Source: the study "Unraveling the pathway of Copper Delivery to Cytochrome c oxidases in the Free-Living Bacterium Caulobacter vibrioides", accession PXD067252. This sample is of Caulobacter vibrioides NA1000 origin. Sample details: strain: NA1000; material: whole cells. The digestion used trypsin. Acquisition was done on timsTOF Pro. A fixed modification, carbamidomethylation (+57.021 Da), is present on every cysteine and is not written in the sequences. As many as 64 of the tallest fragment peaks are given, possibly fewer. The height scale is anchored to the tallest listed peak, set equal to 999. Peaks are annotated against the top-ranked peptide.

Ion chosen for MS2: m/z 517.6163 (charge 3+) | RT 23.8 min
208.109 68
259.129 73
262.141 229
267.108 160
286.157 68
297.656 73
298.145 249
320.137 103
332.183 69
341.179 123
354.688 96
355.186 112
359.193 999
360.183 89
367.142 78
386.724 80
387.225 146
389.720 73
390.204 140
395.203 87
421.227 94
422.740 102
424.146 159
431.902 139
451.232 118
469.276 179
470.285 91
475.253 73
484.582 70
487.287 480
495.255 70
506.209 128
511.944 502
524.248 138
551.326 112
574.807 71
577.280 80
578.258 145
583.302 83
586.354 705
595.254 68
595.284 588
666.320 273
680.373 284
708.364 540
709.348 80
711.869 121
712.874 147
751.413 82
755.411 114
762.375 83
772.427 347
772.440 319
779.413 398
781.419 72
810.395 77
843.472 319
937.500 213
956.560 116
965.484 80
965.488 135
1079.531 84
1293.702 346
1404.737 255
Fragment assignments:
- 262.141: y2+
- 267.108: int. EH
- 286.157: int. WV
- 298.145: b5++
- 341.179: y3-H2O+
- 354.688: b6++
- 359.193: y3+
- 386.724: y6++
- 390.204: b7++
- 395.203: b3+
- 431.902: y11+++
- 451.232: int. HEAL
- 469.276: y4-H2O+
- 487.287: y4+
- 511.944: precursor-NH3+++
- 524.248: b4+
- 577.280: b5-H2O+
- 578.258: b5-NH3+
- 586.354: y5+
- 595.284: b5+
- 680.373: a6+
- 708.364: b6+
- 711.869: y12++
- 751.413: a7+
- 755.411: y6-NH3+
- 762.375: b7-NH3+
- 772.440: y6+
- 779.413: b7+
- 843.472: y7+
- 956.560: y8+
- 965.484: b8+
- 1293.702: y11+
- 1404.737: b12+
First choice: KEHEALAWVKPDK (0.99)
Modifications: none | Molecular formula: C71H111N19O20 | Cleavages seen: 12 of 12 | From protein: 8-oxo-dGTP diphosphatase (CCNA_00876, A0A0H3C810) | Precursor neutral mass: 1549.827 Da | Order not shown by the fragments: none